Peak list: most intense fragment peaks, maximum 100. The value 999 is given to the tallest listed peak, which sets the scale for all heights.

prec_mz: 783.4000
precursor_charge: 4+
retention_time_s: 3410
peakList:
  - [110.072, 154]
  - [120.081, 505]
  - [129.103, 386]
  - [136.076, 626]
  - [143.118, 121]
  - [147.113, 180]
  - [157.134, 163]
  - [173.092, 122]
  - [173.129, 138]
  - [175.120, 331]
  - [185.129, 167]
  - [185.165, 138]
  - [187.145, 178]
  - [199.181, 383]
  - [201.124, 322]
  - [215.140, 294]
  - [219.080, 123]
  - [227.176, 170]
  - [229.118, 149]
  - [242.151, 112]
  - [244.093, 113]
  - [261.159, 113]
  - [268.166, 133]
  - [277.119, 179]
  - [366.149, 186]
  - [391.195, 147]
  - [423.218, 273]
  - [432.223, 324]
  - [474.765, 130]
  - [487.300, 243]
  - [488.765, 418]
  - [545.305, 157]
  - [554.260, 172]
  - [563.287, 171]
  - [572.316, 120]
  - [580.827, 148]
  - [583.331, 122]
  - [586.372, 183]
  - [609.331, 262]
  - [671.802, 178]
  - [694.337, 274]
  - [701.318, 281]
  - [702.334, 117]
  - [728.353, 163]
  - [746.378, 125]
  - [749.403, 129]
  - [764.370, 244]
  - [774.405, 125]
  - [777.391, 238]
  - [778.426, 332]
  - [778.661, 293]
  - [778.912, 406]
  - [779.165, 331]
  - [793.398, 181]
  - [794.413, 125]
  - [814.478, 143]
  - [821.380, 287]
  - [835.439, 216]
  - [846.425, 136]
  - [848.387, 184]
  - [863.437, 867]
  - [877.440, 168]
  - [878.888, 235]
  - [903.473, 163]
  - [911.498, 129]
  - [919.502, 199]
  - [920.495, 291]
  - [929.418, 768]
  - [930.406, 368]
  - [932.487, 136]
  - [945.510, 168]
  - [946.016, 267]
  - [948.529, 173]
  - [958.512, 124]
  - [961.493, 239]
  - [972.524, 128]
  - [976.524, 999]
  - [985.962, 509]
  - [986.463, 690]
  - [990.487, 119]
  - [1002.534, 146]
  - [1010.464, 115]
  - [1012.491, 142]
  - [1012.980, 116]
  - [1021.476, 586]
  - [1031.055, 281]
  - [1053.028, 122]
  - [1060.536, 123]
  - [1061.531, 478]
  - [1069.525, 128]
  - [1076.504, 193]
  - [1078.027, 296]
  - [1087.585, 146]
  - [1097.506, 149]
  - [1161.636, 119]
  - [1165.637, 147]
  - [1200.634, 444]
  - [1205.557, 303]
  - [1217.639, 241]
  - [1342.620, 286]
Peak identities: 976.524 (b9), 863.437 (b8), 929.418 (y15^2), 986.463 (y16^2 iso1), 136.076 (imm Y), 1021.476 (y17^2), 985.962 (y16^2), 120.081 (imm F), 488.765 (b9^2), 199.181 (II-CO internal), 175.120 (y1), 432.223 (b8^2), 201.124 (DL-CO internal), 1205.557 (y9), 1078.027 (y18^2), 215.140 (LT internal), 821.380 (y13^2), 1342.620 (y10), 701.318 (y5), 423.218 (b8-H2O^2), 764.370 (b7), 961.493 (y7), 878.888 (y14^2), 835.439 (a8), 1076.504 (y8), 848.387 (y6), 187.145 (LT-CO internal), 671.802 (y10^2), 948.529 (a9), 554.260 (y4), 227.176 (II internal), 185.129 (IA internal), 157.134 (IA-CO internal), 728.353 (y11^2), 545.305 (b10^2), 110.072 (imm H), 229.118 (DL internal), 580.827 (b11^2), 391.195 (y3), 1012.491 (y17-H2O^2), 846.425 (b8-NH3), 1069.525 (y18-NH3^2), 958.512 (b9-H2O), 173.092 (TA internal), 572.316 (b11-NH3^2), 1012.980 (y17-NH3^2), 261.159 (LF internal)
Call: QGYRTASVIIALTDGELHEDLFFYSER (90%)
PTMs: none
Formula: C141H212N36O45
Mass error: +9.6 ppm
Cleavages seen: 18 of 26
Source protein: Anthrax toxin receptor 1 (ANTXR1, Q9H6X2)
Protein positions: 137-163
Observed mass: 3129.571 Da

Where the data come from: The origin of the sample is Homo sapiens. The protease used was trypsin. For these spectra the fragmentation method was HCD.